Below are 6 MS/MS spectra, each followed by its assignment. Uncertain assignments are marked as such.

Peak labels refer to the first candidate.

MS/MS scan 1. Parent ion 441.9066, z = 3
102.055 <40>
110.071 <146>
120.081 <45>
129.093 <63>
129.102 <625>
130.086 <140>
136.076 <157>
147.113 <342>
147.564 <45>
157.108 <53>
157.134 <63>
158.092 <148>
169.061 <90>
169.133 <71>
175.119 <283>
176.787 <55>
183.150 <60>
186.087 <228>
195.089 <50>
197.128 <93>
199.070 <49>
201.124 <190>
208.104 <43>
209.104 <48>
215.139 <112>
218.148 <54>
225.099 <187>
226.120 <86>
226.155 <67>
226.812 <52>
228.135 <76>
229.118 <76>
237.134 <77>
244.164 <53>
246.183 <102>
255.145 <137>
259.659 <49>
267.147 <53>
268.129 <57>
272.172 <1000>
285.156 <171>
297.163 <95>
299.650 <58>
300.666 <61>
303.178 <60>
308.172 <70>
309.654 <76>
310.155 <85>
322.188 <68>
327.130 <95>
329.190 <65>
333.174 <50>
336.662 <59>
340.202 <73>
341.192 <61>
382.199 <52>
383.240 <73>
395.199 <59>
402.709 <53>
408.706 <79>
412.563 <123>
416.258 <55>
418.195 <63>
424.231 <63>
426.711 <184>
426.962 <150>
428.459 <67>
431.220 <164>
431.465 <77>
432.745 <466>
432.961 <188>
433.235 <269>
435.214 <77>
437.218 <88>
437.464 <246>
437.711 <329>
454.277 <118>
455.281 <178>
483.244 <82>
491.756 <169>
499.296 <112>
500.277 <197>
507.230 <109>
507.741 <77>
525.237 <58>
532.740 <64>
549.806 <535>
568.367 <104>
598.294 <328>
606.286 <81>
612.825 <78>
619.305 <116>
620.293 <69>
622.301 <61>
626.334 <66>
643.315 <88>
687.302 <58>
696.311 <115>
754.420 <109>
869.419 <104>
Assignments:
147.113 y1
333.174 y3
626.334 y5
869.419 y7
435.214 y7++
491.756 y8++
612.825 y10++
229.118 b2
455.281 b4
129.102 y1-H2O
130.086 y1-NH3
483.244 y8-NH3++
201.124 a2
102.055 E immonium
110.071 H immonium
Ranking:
1. VEILNEHRGEK (confidence 90%)
Calculated mass: 1322.6943 Da
Precursor mass error: +2.8 ppm
Order not fixed by the main ion series: N5-E6, H7-R8, G9-E10

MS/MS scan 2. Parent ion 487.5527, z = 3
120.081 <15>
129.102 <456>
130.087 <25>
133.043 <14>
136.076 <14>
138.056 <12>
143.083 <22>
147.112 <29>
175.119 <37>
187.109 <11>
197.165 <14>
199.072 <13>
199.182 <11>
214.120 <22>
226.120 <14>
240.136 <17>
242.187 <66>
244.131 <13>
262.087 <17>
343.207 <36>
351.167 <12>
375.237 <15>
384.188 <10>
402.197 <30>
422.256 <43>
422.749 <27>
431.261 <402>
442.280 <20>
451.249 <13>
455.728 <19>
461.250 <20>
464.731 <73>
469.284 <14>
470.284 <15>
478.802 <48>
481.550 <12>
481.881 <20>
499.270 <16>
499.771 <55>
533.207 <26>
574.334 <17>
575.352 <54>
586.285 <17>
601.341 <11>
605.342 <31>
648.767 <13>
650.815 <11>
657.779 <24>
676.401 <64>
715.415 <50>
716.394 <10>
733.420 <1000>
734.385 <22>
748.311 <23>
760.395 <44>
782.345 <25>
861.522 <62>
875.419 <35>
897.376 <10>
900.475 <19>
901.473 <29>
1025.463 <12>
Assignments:
147.112 y1
464.731 y7++
586.285 y9++
650.815 y10++
533.207 b4
657.779 b10++
129.102 y1-H2O
130.087 y1-NH3
244.131 y2-H2O
455.728 y7-H2O++
1025.463 y8-H2O
648.767 b10-H2O++
133.043 a1
262.087 a2
481.550 p-H2O+++
481.881 p-NH3+++
120.081 F immonium
Ranking:
1. C(+57.02)EKDERFFSDK (confidence 90%)
Calculated mass: 1459.6402 Da
Precursor mass error: -2.7 ppm
Order not fixed by the main ion series: K3-D4, E5-D10

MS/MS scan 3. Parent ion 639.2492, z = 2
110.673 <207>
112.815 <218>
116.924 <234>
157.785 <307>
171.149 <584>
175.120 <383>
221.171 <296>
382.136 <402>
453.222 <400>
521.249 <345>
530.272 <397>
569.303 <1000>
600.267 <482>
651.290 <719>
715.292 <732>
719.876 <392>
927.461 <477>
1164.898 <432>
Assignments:
175.120 y1
453.222 y3
600.267 y4
715.292 y5
651.290 y5-CH4SO
382.136 b4-H2O
Ranking:
1. (-17.03)-QSNSYDM(+15.99)FMR (confidence 70%)
2. (-17.03)-QSNSYDMFM(+15.99)R (confidence 20%)
Positional isomers that this scan does not fully resolve.

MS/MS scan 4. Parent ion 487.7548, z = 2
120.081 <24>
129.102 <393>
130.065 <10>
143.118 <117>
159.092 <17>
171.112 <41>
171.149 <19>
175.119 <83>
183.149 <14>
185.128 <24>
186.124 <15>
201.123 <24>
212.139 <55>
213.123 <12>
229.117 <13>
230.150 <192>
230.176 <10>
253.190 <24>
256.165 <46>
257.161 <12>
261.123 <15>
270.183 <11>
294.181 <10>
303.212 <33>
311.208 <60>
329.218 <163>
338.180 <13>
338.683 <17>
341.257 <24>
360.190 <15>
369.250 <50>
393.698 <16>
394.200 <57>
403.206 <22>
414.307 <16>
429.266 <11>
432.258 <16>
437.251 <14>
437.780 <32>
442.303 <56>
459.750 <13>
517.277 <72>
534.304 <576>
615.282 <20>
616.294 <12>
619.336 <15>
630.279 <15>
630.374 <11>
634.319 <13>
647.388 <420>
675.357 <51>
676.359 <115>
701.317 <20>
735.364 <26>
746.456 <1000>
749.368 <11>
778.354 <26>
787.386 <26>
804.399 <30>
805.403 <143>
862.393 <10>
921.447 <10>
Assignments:
175.119 y1
303.212 y2
432.258 y3
675.357 y5
338.180 y5++
804.399 y6
171.112 b2
393.698 y6-H2O++
143.118 a2
159.092 W immonium
Ranking:
1. GLEGWEKR (confidence 90%)
Calculated mass: 973.4981 Da
Precursor mass error: -3.2 ppm
Order not fixed by the main ion series: G1-L2, G4-W5

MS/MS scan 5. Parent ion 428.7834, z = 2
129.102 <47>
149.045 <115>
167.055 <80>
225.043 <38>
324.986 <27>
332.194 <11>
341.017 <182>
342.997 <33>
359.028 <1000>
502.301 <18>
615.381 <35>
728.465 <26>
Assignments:
332.194 y3
502.301 y5
615.381 y6
728.465 y7
129.102 y1-H2O
Ranking:
1. KLLGLGQK (confidence 90%)
Calculated mass: 855.5542 Da
Precursor mass error: -2.3 ppm
Order not fixed by the main ion series: G4-L5, G6-K8

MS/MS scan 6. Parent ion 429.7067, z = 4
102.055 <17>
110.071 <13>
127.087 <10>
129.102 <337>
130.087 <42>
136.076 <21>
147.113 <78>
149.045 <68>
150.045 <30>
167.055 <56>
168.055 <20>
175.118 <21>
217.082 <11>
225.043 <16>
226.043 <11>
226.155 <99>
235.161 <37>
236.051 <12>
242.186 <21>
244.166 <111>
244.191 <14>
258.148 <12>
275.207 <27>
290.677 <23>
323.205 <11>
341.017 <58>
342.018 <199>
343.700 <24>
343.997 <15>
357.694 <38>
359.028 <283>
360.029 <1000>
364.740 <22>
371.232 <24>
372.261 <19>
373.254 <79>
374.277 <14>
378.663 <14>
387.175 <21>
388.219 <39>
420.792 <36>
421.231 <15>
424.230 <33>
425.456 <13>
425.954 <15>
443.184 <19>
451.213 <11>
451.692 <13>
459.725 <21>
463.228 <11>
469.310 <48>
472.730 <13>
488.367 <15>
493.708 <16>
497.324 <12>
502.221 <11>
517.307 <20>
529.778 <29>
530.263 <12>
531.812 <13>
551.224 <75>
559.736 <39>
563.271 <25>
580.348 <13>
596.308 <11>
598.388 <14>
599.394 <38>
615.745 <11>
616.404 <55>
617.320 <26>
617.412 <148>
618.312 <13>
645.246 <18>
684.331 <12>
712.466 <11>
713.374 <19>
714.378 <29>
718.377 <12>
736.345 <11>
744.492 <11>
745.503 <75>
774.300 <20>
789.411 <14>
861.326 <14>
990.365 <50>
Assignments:
147.113 y1
244.166 y2
372.261 y3
469.310 y4
235.161 y4++
258.148 b2
387.175 b6++
451.692 b7++
502.221 b8++
559.736 b9++
129.102 y1-H2O
130.087 y1-NH3
226.155 y2-H2O
580.348 y5-H2O
290.677 y5-H2O++
378.663 b6-NH3++
443.184 b7-NH3++
493.708 b8-NH3++
551.224 b9-NH3++
615.745 b10-NH3++
102.055 E immonium
Ranking:
1. KEERDDETDEPKPK (confidence 99%)
Calculated mass: 1714.8010 Da
Precursor mass error: -1.9 ppm
Order not fixed by the main ion series: K1-E2, E3-D6

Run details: Taxon: Homo sapiens. Recorded for this sample: strain: HEK293T; material: cell lysate immunoprecipitate; genotype: Flag-DCLK1 overexpression; extract: co-immunoprecipitation. For digestion, trypsin was used. The instrument was Q Exactive Plus, and the fragmentation method was HCD.